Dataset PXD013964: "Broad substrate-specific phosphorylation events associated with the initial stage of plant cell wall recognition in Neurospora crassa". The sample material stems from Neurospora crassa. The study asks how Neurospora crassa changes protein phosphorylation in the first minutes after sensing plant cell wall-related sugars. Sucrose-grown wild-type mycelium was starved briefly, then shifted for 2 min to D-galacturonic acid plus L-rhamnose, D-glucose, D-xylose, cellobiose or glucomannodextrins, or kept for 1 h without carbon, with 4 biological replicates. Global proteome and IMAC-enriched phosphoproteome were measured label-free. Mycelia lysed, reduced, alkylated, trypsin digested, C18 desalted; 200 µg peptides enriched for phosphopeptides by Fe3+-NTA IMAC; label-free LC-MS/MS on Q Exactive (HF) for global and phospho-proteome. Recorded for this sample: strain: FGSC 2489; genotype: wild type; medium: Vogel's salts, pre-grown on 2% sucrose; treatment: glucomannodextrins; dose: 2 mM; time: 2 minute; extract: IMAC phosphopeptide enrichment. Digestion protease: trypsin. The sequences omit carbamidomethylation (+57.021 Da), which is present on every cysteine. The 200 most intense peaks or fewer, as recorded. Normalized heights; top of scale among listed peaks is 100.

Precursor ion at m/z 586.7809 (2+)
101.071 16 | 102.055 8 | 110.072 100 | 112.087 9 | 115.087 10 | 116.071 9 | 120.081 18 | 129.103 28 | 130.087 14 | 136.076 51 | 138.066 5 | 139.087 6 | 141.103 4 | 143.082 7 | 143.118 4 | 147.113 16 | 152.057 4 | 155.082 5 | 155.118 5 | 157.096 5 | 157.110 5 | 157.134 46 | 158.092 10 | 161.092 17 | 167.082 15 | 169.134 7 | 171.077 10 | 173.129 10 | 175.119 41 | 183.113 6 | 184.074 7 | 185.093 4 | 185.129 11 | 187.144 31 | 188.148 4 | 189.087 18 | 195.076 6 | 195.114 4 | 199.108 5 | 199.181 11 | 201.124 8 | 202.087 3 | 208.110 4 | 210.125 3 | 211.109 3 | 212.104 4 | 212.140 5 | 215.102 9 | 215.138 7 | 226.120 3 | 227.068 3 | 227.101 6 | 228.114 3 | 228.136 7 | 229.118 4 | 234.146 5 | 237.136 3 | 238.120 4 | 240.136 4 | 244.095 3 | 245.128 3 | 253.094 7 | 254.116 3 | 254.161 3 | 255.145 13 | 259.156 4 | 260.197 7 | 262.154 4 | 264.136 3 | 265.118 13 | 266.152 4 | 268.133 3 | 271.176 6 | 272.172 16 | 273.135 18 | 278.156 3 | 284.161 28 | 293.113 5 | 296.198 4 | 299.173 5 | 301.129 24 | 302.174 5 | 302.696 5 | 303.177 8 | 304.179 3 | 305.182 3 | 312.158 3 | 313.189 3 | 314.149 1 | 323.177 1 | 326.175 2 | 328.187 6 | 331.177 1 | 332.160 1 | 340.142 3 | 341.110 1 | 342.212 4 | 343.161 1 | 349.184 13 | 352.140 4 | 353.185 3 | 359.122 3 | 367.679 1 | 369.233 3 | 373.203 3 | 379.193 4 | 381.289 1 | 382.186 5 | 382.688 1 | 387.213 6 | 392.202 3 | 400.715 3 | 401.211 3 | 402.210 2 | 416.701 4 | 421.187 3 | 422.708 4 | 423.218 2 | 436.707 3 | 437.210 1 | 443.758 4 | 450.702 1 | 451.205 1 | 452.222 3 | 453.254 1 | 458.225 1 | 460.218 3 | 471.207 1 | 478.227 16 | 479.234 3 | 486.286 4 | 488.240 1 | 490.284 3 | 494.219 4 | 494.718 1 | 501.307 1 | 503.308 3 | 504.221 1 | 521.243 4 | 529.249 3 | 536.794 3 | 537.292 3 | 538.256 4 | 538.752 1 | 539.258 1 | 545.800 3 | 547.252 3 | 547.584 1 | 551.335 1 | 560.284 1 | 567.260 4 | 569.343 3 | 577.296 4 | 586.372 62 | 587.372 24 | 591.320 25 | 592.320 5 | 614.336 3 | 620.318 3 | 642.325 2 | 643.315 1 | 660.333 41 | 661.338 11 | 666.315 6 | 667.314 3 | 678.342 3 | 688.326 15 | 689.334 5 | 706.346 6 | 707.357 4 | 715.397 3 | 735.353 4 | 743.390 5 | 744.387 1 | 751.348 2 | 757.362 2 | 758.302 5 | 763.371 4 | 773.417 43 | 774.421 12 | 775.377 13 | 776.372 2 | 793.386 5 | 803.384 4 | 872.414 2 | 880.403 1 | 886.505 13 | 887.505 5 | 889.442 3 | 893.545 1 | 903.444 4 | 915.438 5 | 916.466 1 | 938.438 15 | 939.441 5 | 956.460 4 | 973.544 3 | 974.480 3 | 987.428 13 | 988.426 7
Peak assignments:
mz,ion
175.12,y1
262.15,y2
349.18,y3
478.23,y4
591.32,y5
758.30,y6
189.09,b2
302.17,b3
157.11,y1-H2O
158.09,y1-NH3
245.13,y2-NH3
331.18,y3-H2O
332.16,y3-NH3
460.22,y4-H2O
660.33,y6-H3PO4
773.42,y7-H3PO4
387.21,y7-H3PO4++
886.51,y8-H3PO4
443.76,y8-H3PO4++
973.54,y9-H3PO4
171.08,b2-H2O
284.16,b3-H2O
161.09,a2
102.06,imm E
112.09,imm R-NH3
479.23,y4 isotope
592.32,y5 isotope
661.34,y6-H3PO4 isotope
774.42,y7-H3PO4 isotope
887.51,y8-H3PO4 isotope
Top candidate: TSLIS(ph)IESSR
Certainty: confident, 99%
Next best: none
PTMs: phosphorylation on S5 | Monoisotopic mass: 1171.5486 Da | Mass error: -1.1 ppm | Explained intensity: 25% | Bonds covered: 8 of 9 | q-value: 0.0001 | Taxon: Neurospora crassa | Neutral mass: 1171.547 Da